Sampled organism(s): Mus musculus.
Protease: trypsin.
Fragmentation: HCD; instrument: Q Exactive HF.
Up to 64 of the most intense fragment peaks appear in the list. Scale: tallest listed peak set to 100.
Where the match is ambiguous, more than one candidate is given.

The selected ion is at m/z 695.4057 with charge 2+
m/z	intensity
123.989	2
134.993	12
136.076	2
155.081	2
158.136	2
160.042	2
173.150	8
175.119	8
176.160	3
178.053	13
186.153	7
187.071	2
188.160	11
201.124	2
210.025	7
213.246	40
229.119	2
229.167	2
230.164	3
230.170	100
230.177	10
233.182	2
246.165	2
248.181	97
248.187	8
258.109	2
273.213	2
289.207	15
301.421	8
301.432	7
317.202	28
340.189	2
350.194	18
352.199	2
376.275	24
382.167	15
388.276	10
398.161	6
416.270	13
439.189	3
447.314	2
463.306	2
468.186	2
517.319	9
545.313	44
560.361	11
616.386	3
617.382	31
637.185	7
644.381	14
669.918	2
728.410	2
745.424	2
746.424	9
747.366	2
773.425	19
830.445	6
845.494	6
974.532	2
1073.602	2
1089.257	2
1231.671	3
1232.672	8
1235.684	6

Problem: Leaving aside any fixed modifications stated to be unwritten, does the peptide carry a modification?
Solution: Yes. Modification entry: a TMT 6/10/11-plex tag on the N-terminus and a TMT 6/10/11-plex tag on K9.

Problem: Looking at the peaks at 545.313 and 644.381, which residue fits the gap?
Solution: The difference is 99.068, which corresponds to valine (V), residue mass 99.068.

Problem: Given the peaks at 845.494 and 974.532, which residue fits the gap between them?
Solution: The distance between the peaks is 129.038, which fits the residue mass of glutamate (E), 129.043.

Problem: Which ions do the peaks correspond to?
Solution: 376.275 = y1 +K(+229.16), 463.306 = y2 +S, 560.361 = y3 +P, 617.382 = y4 +G, 746.424 = y5 +E, 845.494 = y6 +V, 974.532 = y7 +E, 1073.602 = y8 +V, 317.202 = b1 +(+229.16)-S, 416.270 = b2 +V, 545.313 = b3 +E, 644.381 = b4 +V, 773.425 = b5 +E, 830.445 = b6 +G, 728.410 = y5-H2O, 289.207 = a1, 388.276 = a2, 517.319 = a3, 616.386 = a4, 745.424 = a5, 230.170 = cleaved tag

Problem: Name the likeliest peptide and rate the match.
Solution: (+229.16)-SVEVEGPSK(+229.16) (confidence 0.99)

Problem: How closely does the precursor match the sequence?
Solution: The mass error is +3.7 ppm, as the calculated m/z is 695.4031.

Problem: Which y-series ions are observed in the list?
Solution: y1, y2, y3, y4, y5, y6, y7 and y8.